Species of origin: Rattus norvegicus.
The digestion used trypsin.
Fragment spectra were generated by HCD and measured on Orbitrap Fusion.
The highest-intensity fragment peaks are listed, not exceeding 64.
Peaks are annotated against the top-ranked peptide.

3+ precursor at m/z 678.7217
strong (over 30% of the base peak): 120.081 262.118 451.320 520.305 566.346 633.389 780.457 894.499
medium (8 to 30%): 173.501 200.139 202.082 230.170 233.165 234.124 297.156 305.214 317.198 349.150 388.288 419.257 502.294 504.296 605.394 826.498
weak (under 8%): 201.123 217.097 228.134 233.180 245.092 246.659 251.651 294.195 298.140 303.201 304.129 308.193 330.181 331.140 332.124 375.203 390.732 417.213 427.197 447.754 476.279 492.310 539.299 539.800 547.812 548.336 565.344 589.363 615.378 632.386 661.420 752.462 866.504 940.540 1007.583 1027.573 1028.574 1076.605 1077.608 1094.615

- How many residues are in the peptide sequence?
  Peptide length = 12 residues.

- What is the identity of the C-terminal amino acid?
  It is lysine (K).

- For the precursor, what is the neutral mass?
  Taking the proton mass 1.00728 off the m/z and then multiplying by 3 gives 2033.143 Da.

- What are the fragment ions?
  451.32 y1, 566.35 y2, 826.50 y4, 940.54 y5, 1027.57 y6, 419.26 b1, 520.31 b2, 633.39 b3, 780.46 b4, 894.50 b5, 1007.58 b6, 1094.62 b7, 548.34 y2-H2O, 661.42 y3-H2O, 502.29 b2-H2O, 615.38 b3-H2O, 1076.61 b7-H2O, 492.31 a2, 605.39 a3, 752.46 a4, 866.50 a5, 200.14 internal NL-CO, 201.12 internal LS, 202.08 internal SN, 228.13 internal NL, 234.12 internal FN-CO, 262.12 internal FN, 331.14 internal SNF-H2O, 349.15 internal SNF, 375.20 internal LFN, 120.08 immonium F, 305.21 intact tag, 1028.57 y6 13C, 1077.61 b7-H2O 13C

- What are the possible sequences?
  [TMTpro]-NTLFNLSNFLDK[TMTpro]
Posterior probability: 99%

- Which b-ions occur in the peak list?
  b1, b2, b3, b4, b5, b6 and b7.

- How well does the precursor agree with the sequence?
  The m/z should be 678.7220 in theory, so the error is -0.5 ppm.

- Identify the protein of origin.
  Phosphatidylinositol-binding clathrin assembly protein (Picalm, O55012), residues 101 to 112; it is shared, with other genes numbering 1.